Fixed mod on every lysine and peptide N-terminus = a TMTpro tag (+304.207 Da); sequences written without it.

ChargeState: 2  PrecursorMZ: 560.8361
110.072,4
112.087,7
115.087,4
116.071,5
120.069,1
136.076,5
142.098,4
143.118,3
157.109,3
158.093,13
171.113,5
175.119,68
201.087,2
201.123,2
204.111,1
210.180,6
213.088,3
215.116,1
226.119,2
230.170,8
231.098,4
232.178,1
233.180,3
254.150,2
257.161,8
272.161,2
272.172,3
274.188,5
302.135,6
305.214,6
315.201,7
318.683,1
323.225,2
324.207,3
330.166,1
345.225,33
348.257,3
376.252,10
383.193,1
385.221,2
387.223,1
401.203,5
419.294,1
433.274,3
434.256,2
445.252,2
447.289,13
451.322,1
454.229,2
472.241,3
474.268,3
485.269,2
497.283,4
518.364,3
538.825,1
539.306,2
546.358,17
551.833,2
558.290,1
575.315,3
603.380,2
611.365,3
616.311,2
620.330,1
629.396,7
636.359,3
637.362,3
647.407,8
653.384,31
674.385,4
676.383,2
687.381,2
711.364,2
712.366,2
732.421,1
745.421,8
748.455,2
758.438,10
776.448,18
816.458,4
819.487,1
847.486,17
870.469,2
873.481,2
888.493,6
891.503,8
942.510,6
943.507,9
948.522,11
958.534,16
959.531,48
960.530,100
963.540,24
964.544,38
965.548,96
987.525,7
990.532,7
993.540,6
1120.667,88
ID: AAVTEAVR
Confidence: very high
PTMs: only the fixed ones; Elemental formula: C42[13C]7H86N12[15N]2O15; Intensity explained: 41%; Source protein: Serine--tRNA ligase, mitochondrial (SARS2, Q9NP81); Protein positions: 111-118; Precursor neutral mass: 1119.658 Da
Peak annotations:
mz,ion
112.09,imm R-NH3
157.11,y(1)-H2O
158.09,y(1)-NH3
175.12,y(1)
254.15,int. AVT-H2O
257.16,y(2)-NH3
272.16,int. AVT
274.19,y(2)
302.14,int. TEA
305.21,intact tag
330.17,int. VTE
345.23,y(3)
348.26,a(1)
376.25,b(1)
401.20,int. AVTE
419.29,a(2)
447.29,b(2)
474.27,y(4)
518.36,a(3)
546.36,b(3)
551.83,parent-H2O 2+
558.29,y(5)-NH3
575.32,y(5)
629.40,b(4)-H2O
647.41,b(4)
674.39,y(6)
745.42,y(7)
748.46,a(5)
758.44,b(5)-H2O
776.45,b(5)
819.49,a(6)
847.49,b(6)
1120.67,parent

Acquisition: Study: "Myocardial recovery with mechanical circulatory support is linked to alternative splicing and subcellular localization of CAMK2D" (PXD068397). organism=Homo sapiens. Enzyme: trypsin. The instrument in this experiment was Q Exactive HF-X. The peak lists were processed by MaxQuant, which moves fragments of known charge to their 1+ m/z.